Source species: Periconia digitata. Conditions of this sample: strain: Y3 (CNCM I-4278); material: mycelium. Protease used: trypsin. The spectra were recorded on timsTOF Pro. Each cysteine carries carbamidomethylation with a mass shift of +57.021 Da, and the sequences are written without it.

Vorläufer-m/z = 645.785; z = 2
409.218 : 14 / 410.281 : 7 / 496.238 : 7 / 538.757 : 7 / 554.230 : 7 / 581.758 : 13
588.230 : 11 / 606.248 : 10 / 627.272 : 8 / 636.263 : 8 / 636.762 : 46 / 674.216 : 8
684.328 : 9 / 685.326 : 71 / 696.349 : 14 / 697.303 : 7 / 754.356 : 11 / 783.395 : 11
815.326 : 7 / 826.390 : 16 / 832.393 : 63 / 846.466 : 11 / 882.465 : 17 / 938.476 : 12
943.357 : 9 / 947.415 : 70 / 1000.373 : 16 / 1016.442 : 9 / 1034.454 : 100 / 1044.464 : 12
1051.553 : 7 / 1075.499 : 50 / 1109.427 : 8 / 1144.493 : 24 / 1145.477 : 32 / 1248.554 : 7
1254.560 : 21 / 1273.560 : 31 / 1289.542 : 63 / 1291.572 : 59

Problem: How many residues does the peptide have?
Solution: 11 amino acid residues.

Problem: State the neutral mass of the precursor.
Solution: Neutral mass = 2 × (m/z − 1.00728) = 1289.555 Da.

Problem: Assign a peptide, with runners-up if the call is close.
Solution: {"GAQSDFFESFR": 0.99}

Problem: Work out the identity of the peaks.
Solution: 409.218 (y3), 581.758 (y9++), 606.248 (b6), 685.326 (y5), 832.393 (y6), 947.415 (y7), 1016.442 (y8-H2O), 1034.454 (y8), 1144.493 (y9-H2O), 1145.477 (y9-NH3)
Likely interfering peptide: KPGAENSVVLLEAYSLDK [z=3] - 684.328 (b7), 696.349 (y6), 783.395 (b8), 882.465 (b9), 938.476 (y8), 1051.553 (y9)